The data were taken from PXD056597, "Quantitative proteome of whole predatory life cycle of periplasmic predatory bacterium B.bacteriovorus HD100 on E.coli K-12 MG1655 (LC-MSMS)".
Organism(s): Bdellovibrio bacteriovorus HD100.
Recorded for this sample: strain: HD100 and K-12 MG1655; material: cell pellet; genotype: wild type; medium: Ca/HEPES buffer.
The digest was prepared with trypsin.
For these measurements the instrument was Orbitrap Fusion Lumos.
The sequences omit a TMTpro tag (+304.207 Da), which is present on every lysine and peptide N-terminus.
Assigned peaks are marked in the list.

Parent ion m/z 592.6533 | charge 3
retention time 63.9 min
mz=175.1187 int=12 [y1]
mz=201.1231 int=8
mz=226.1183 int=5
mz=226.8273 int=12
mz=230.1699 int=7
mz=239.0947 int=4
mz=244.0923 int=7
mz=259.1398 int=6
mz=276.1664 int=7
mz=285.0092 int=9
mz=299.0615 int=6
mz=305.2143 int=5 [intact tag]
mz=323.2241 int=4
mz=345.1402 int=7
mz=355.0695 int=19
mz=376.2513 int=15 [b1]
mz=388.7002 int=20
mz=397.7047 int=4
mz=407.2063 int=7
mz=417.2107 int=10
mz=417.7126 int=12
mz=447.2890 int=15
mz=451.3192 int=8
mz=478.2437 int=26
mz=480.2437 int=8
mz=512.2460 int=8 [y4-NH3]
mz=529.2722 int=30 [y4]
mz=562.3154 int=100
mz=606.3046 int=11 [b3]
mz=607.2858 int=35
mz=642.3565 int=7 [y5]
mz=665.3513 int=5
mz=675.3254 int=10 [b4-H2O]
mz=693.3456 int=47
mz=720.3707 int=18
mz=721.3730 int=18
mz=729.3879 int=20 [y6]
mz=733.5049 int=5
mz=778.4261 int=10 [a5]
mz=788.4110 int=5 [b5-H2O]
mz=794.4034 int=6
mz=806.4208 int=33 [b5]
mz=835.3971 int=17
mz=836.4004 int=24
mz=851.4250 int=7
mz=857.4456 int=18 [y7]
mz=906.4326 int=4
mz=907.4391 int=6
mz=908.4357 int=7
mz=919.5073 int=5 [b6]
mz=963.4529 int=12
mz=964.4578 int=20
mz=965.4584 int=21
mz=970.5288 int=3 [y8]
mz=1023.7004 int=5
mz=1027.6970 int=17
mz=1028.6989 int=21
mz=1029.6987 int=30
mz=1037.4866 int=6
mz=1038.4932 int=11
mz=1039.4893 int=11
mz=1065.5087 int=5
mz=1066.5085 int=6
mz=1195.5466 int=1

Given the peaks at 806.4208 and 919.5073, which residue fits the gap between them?
The distance between the peaks is 113.0865, which fits the residue mass of leucine or isoleucine (L/I), 113.0841.

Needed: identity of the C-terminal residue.
Arginine, R.

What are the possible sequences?
ADDSLIQSLPQER 99%
Probable second peptide in the scan: AADM[+15.9949]TGADIEAMTR [z=3] - 276.1664 y2; 407.2063 y3; 447.2890 b2; 478.2437 y4; 562.3154 b3; 607.2858 y5; 720.3707 y6; 835.3971 y7; 906.4326 y8; 963.4529 y9